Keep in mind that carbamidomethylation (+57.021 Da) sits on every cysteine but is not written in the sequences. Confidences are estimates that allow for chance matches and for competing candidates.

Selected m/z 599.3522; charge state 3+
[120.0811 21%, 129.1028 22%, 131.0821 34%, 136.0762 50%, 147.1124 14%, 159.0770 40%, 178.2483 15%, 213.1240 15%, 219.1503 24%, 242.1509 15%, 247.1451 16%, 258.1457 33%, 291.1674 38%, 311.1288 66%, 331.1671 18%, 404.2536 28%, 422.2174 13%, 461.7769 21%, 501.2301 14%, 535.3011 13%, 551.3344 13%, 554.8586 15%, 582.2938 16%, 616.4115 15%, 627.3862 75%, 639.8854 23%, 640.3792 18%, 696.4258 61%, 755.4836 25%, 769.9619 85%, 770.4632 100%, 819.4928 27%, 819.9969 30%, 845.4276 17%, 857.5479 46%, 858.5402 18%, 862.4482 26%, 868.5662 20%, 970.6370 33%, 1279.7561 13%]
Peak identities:
147.11  y1
291.17  y3
404.25  y4
616.41  y6
857.55  y8
970.64  y9
639.89  y12++
696.43  y13++
769.96  y14++
819.49  y15++
159.08  b2
258.15  b3
129.10  y1-H2O
131.08  a2
219.15  internal VF-CO
242.15  internal IQ
247.15  internal VF
422.22  internal LGNH
120.08  Imm-F
770.46  y14++ iso1
820.00  y15++ iso1
Likeliest peptide: SAVFLGNHIIQVLLGSK (prob. 99%)
Mods: none
Monoisotopic mass: 1795.0356 Da
Precursor mass error: -0.5 ppm
Explained intensity: 61%
Cleavages seen: 10 of 16
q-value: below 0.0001
Source protein: Guanyl-specific ribonuclease pgl-1 (pgl-1, Q9TZQ3)
Species: Caenorhabditis elegans
Residues the ladder does not order: S1-A2, G6-H8, I10-Q11, V12-L13, G15-S16

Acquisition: The sample under study is from Caenorhabditis elegans. Recorded for this sample: material: whole body; genotype: wild type; treatment: Pseudomonas lurida MYb11; time: 12 h post L4 (young adult); medium: peptone-free medium plates. Digestion enzyme: trypsin. The fragmentation method was HCD, and the measurements were made on Orbitrap Fusion Lumos.